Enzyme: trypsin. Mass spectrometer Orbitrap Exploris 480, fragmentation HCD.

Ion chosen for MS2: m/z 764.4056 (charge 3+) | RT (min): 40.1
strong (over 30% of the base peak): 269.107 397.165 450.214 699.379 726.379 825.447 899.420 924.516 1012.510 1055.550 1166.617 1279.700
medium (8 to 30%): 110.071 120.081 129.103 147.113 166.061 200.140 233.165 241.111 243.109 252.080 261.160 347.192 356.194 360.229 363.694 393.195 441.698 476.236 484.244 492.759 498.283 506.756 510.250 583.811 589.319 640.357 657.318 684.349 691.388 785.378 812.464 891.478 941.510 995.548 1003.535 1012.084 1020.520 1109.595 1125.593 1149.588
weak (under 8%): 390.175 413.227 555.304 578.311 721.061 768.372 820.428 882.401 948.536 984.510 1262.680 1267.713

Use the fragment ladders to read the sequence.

Precursor m/z = 764.4056, charge = 3+, neutral mass = 2290.195 Da.

Starting from water plus a proton (19.018), the y series reads from the C-terminus:
y1 147.113: +128.095 = K
y3 347.192: +200.079 = tentatively A + E, or C + P, order unknown
y4 476.236: +129.044 = E
y5 589.319: +113.083 = L/I
y6 726.379: +137.060 = H
y7 825.447: +99.068 = V
y8 924.516: +99.069 = V
y9 995.548: +71.032 = A
y10 1109.595: +114.047 = N
y11 1166.617: +57.022 = G
y12 1279.700: +113.083 = L/I
From the last y ion to the whole peptide (MH+): 1011.50 = a gap that this step does not resolve

b series | from N-terminus | start H+ (1.007):
b2 269.107: +268.100 = tentatively H + M, order unknown
b3 397.165: +128.058 = Q
b4 510.250: +113.085 = L/I
b5 657.318: +147.068 = F
b6 785.378: +128.060 = Q
b7 899.420: +114.042 = N
b8 1012.510: +113.090 = L/I
b9 1125.593: +113.083 = L/I

These steps get as far as [268.100 Da]QLFQNLLGNAVVHLE[200.079 Da]K, leaving the gaps open. Read L as L or I.

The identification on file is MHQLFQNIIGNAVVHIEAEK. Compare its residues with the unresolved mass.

MH accounts for the 268.100 gap (calc. 268.099).
AE accounts for the 200.079 gap (calc. 200.080).
Total: 2290.189 Da calculated, 2290.195 Da from the precursor.

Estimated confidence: 99%
Assignments:
H immonium: 110.071
F immonium: 120.081
y(1)-H2O: 129.103
y(1): 147.113
internal-LF-CO: 233.165
a(2): 241.111
internal-QN: 243.109
internal-LF: 261.160
b(2): 269.107
y(3): 347.192
internal-QNI: 356.194
y(6)²⁺: 363.694
internal-FQN: 390.175
b(6)²⁺: 393.195
b(3): 397.165
y(7)²⁺: 413.227
b(7)-NH3²⁺: 441.698
b(7)²⁺: 450.214
y(4): 476.236
y(9)²⁺: 498.283
b(8)²⁺: 506.756
b(4): 510.250
y(10)²⁺: 555.304
y(11)²⁺: 583.811
y(5): 589.319
y(12)²⁺: 640.357
b(5): 657.318
b(12)²⁺: 684.349
y(6): 726.379
b(6): 785.378
y(7): 825.447
b(7)-NH3: 882.401
y(16)²⁺: 891.478
b(7): 899.420
y(8): 924.516
a(8): 984.510
y(9): 995.548
y(18)-NH3²⁺: 1003.535
b(8): 1012.510
y(10): 1109.595
b(9): 1125.593
y(11)-NH3: 1149.588
y(11): 1166.617
y(12)-NH3: 1262.680
y(12): 1279.700